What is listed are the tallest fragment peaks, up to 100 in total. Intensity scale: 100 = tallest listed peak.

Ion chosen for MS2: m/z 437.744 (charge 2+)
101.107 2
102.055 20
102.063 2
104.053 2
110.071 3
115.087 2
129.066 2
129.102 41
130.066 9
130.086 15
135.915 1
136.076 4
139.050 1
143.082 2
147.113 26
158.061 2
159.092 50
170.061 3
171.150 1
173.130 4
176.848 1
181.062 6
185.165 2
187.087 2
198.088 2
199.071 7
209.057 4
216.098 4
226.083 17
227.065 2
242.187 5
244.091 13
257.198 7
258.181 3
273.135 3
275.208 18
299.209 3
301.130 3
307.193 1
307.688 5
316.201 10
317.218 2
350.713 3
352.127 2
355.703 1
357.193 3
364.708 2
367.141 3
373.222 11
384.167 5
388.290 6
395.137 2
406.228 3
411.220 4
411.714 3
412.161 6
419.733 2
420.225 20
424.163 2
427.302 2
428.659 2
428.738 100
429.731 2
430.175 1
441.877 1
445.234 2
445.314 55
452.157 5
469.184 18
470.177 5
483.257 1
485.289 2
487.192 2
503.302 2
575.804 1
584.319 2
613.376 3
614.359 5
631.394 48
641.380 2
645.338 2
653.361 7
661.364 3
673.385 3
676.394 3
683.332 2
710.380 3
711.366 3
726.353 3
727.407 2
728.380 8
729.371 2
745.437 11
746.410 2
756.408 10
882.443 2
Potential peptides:
#1 ENWGLKK, probability 99%
PTMs: none
Chemical formula: C40H63N11O11
Calculated mass: 873.4709 Da
Share of listed intensity explained: 72%
Species: Cellulophaga lytica
Peaks accounted for: 101.107 is imm. K, 102.055 is a1, 129.102 is y1-H2O, 130.086 is y1-NH3, 147.113 is y1, 159.092 is imm. W, 216.098 is a2, 226.083 is b2-H2O, 227.065 is b2-NH3, 242.187 is internal-LK, 244.091 is b2, 257.198 is y2-H2O, 258.181 is y2-NH3, 273.135 is internal-NW-CO, 275.208 is y2, 299.209 is internal-GLK, 301.130 is internal-NW, 307.688 is y5-NH3^2, 316.201 is y5^2, 357.193 is internal-WGL, 364.708 is y6-NH3^2, 373.222 is y6^2, 388.290 is y3, 412.161 is b3-H2O, 427.302 is y4-H2O, 428.738 is precursor-H2O^2, 430.175 is b3, 445.314 is y4, 469.184 is b4-H2O, 485.289 is internal-WGLK, 487.192 is b4, 631.394 is y5, 728.380 is b6, 745.437 is y6

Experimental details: Species in the dataset: Cellulophaga lytica and Pseudosulfitobacter pseudonitzschiae. Proteins were subjected to digestion with trypsin. Fragmentation: HCD; instrument: Orbitrap Exploris 480.